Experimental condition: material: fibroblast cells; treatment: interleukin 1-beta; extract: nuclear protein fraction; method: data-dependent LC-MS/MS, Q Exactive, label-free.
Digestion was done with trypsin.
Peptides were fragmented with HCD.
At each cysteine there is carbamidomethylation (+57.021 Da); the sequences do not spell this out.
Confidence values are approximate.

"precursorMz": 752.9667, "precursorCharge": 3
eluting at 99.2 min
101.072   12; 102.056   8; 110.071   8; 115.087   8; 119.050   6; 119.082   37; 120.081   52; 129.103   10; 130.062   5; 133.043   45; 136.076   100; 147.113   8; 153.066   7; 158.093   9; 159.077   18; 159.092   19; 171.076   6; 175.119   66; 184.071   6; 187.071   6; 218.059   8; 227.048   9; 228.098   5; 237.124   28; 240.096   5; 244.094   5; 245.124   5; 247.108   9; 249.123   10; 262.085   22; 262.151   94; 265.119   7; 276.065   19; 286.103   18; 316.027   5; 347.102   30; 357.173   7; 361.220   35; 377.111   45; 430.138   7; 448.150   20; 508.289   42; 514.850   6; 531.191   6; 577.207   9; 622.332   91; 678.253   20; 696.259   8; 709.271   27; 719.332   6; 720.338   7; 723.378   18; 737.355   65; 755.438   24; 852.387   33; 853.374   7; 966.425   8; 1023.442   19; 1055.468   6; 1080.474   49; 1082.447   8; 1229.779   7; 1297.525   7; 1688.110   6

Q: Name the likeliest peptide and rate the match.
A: TCDAFTYTGCGGNDN(deam)NFVSR (prob. 95%)

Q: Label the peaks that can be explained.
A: 175.119 (y1), 262.151 (y2), 361.220 (y3), 508.289 (y4), 622.332 (y5), 737.355 (y6), 852.387 (y7), 966.425 (y8), 1023.442 (y9), 1080.474 (y10), 1297.525 (y12), 262.085 (b2), 377.111 (b3), 448.150 (b4), 696.259 (b6), 158.093 (y1-NH3), 245.124 (y2-NH3), 720.338 (y6-NH3), 430.138 (b4-H2O), 577.207 (b5-H2O), 678.253 (b6-H2O), 159.077 (internal TG), 187.071 (internal DA), 218.059 (internal GC), 237.124 (internal TY-CO), 247.108 (internal TY-H2O), 249.123 (internal FT), 265.119 (internal TY), 276.065 (internal CD), 347.102 (internal CDA), 120.081 (imm. F), 133.043 (imm. C(cam)), 136.076 (imm. Y)

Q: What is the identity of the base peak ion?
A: The annotation at m/z 136.076 is imm. Y, which stands for the immonium ion of tyrosine.

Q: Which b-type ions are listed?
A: b2, b3, b4 and b6.

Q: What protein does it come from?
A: Tissue factor pathway inhibitor 2 (TFPI2, P48307), residues 182 to 201.